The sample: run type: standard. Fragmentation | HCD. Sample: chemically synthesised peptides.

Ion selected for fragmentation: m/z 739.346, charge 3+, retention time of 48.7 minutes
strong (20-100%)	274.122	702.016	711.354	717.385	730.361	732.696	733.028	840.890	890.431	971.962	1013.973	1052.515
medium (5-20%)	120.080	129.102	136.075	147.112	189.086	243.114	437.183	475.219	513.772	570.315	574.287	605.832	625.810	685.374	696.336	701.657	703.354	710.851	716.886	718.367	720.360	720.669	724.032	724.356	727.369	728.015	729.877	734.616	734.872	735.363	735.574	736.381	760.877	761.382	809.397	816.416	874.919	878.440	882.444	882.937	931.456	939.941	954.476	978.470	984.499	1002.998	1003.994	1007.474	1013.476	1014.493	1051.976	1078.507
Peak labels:
147.112 → y_1
760.877 → y_13 2+
840.890 → y_14 2+
890.431 → y_15 2+
971.962 → y_16 2+
1051.976 → y_17 2+
274.122 → b_2
437.183 → b_3
129.102 → y_1-H2O
136.075 → imm(Y)
761.382 → y_13 2+ M+1
Likeliest peptide: LC[Carbamidomethyl]YVC[Carbamidomethyl]SGSVERLVEC[Carbamidomethyl]WAK
Confidence in the match: 90%
Modifications: carbamidomethylation on C2, carbamidomethylation on C5 and carbamidomethylation on C15; Elemental formula: C95H150N26O29S3; Backbone bonds with an ion: 6 of 17; Stretches of unproven order: S6-A17